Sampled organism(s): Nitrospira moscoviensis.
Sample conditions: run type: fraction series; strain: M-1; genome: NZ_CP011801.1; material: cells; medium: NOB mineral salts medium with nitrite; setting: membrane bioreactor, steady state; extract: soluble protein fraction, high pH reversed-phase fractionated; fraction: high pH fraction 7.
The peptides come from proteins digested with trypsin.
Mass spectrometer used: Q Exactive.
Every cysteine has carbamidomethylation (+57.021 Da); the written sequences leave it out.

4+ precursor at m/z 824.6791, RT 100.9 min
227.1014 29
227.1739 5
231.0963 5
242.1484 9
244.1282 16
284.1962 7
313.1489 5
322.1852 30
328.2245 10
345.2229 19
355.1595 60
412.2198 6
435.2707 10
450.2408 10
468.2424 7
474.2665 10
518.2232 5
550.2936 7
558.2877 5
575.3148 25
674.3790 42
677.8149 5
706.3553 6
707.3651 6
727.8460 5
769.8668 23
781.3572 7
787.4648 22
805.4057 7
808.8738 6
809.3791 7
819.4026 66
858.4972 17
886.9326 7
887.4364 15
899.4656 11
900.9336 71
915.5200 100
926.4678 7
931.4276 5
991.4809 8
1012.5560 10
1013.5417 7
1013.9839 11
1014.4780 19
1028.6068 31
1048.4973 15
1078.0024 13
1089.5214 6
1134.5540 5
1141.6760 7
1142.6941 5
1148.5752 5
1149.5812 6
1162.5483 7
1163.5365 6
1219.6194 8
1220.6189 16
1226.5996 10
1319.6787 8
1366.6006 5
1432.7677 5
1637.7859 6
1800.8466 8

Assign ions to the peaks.
y3 +GIR 345.2229 | y4 +E 474.2665 | y5 +T 575.3148 | y6 +V 674.3790 | y7 +L 787.4648 | y8 +A 858.4972 | y9 +G 915.5200 | y10 +I 1028.6068 | y11 +L 1141.6760 | b3 +LAH 322.1852 | b4 +I 435.2707 | b5 +D 550.2936 | b8 +TFQ 926.4678 | b9 +Y 1089.5214 | b10 +H 1226.5996 | b14++ 769.8668 | b15 +V 1637.7859 | b15++ 819.4026 | b16 +Y 1800.8466 | b16++ 900.9336 | b18++ +PE 1013.9839 | b19++ +Q 1078.0024 | b20++ +L 1134.5540 | b22++ +IG 1219.6194 | y5-NH3 558.2877 | int. PE 227.1014 | int. LI 227.1739 | int. TE 231.0963 | int. QL 242.1484 | int. LIG 284.1962 | int. PSGA 313.1489 | int. PEQ 355.1595 | int. PSGAV 412.2198 | int. PEQL 468.2424 | int. YPEQ 518.2232 | b18++ M+1 1014.4780

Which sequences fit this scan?
1) LAHIDTFQYHPSGAVYPEQLIGALVTEGIR - 0.99

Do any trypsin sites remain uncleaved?
None present.

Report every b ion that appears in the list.
b3, b4, b5, b8, b9, b10, b14, b15, b16, b18, b19, b20 and b22.

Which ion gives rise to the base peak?
Ion: y9. m/z: 915.5200. Corresponds to the last 9 residues (GALVTEGIR), charge 1+.